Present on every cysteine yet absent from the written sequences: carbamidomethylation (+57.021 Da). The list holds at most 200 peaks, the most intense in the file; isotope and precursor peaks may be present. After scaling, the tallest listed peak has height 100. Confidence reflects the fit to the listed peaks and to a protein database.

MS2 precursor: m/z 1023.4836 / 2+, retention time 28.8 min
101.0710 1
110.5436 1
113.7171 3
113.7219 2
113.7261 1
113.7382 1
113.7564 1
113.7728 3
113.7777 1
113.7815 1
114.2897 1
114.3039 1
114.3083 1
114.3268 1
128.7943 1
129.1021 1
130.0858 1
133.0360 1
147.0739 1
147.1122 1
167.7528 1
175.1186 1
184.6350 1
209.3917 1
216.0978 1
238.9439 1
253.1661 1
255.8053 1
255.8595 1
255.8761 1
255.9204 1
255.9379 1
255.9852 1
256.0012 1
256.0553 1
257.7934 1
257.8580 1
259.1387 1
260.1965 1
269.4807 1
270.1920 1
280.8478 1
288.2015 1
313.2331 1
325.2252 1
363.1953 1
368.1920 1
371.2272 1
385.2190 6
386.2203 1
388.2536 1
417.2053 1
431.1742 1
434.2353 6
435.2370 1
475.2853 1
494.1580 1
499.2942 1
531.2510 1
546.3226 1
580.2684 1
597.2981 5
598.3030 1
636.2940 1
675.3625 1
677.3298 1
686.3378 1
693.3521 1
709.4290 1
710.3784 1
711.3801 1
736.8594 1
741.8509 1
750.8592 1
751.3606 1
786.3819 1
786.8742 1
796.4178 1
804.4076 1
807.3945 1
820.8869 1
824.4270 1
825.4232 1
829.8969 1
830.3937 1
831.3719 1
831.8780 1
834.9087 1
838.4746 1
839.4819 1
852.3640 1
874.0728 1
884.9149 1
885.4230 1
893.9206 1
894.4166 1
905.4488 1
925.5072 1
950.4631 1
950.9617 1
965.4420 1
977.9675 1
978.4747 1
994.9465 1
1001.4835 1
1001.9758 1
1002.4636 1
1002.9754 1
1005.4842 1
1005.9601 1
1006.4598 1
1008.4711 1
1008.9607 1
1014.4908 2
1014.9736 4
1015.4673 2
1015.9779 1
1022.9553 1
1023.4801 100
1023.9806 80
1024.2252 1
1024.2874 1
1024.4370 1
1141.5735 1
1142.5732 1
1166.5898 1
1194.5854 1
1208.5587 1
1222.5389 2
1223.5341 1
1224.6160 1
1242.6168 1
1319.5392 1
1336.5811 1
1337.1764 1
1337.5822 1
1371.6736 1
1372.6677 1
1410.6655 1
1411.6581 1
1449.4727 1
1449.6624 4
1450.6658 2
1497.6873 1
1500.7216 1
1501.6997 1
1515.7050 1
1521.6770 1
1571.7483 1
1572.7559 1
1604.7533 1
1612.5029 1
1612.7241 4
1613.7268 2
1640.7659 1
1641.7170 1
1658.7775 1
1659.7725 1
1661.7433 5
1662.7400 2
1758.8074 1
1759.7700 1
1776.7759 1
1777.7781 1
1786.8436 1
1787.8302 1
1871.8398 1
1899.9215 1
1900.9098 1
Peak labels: 175.1186: y1; 363.1953: y3; 434.2353: y4; 636.2940: y6; 852.3640: y8; 965.4420: y9; 1222.5389: y11; 1336.5811: y12; 1449.6624: y13; 1661.7433: y15; 831.3719: y15 2+; 1776.7759: y16; 270.1920: b2; 385.2190: b3; 597.2981: b5; 710.3784: b6; 824.4270: b7; 1194.5854: b10; 1410.6655: b12; 1497.6873: b13; 1612.7241: b14; 1871.8398: b17; 259.1387: y2-NH3; 417.2053: y4-NH3; 531.2510: y5-H2O; 1319.5392: y12-NH3; 253.1661: b2-NH3; 368.1920: b3-NH3; 580.2684: b5-NH3; 693.3521: b6-NH3; 807.3945: b7-NH3; 1166.5898: a10; 1014.9736: prec-NH3 2+; 1023.4801: prec 2+; 386.2203: b3 iso1; 435.2370: y4 iso1; 598.3030: b5 iso1; 711.3801: b6 iso1; 825.4232: b7 iso1; 831.8780: y15 2+ iso1; 1015.4673: prec-NH3 2+ iso1; 1015.9779: prec-NH3 2+ iso2; 1023.9806: prec 2+ iso1; 1223.5341: y11 iso1; 1337.5822: y12 iso1; 1411.6581: b12 iso1; 1450.6658: y13 iso1; 1613.7268: b14 iso1; 1662.7400: y15 iso1; 1777.7781: y16 iso1
Peptide call: LRDPDINPCLSESDASTR
Confidence: 99%
Modifications: only the fixed ones; Calculated mass: 2044.9484 Da; Precursor error: +2.1 ppm; Matched intensity: 83%; Species: Homo sapiens; Neutral mass: 2044.953 Da
Likely also present: LRTAGPLESSETEEASQLK (2+, m/z 1023.52): 147.1122: y1; 260.1965: y2; 388.2536: y3; 475.2853: y4; 499.2942: b5; 546.3226: y5; 675.3625: y6; 804.4076: y7; 838.4746: b8; 925.5072: b9; 1208.5587: y11; 1371.6736: b13; 1500.7216: b14; 1571.7483: b15; 1604.7533: y15; 1658.7775: b16; 1786.8436: b17; 1899.9215: b18

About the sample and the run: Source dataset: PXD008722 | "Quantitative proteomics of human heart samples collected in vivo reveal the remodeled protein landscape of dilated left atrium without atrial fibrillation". Organism: Homo sapiens. Experimental condition: material: right atrium biopsy; clinical group: mitral valve regurgitation; fraction: 7. Proteins were cut into peptides with trypsin. Tandem mass spectra were obtained on Q Exactive by means of HCD fragmentation.